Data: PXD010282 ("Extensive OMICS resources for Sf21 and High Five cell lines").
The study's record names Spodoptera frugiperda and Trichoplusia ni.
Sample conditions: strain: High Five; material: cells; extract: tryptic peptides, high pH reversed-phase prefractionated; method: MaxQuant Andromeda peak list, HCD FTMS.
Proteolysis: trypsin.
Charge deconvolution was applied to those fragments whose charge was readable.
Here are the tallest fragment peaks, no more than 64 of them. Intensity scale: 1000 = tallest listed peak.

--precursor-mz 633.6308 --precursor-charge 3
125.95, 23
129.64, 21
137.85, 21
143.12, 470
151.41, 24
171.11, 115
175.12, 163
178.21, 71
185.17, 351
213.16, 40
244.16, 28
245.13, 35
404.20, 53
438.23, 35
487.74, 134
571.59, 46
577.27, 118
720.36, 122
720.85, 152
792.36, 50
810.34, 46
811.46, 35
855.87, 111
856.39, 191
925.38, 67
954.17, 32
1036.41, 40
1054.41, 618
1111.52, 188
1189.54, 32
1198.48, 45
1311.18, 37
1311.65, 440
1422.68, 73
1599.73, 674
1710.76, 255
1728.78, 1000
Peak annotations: 175.12 y1+ +R, 487.74 y8++, 1111.52 y9+ +H, 1311.65 y11+ +SL, 720.36 y12++ +Q, 1599.73 y13+ +C[Carbamidomethyl], 1728.78 y14+ +E, 171.11 b2+ +GI, 1422.68 y12-NH3+, 1710.76 y14-H2O+, 856.39 y14-NH3++, 143.12 a2+
Top candidate: GIEC[Carbamidomethyl]QSLHGDRDQIDR
Probability correct: 90%
Other candidates: -
Mods: carbamidomethylation on C4
Calculated mass: 1897.8701 Da
Protein: RNA helicase (LOC113499171, A0A7E5W479)
Residues: 524-539
Species: Trichoplusia ni
Order taken from the database: G1-I2, S6-L7, G9-D15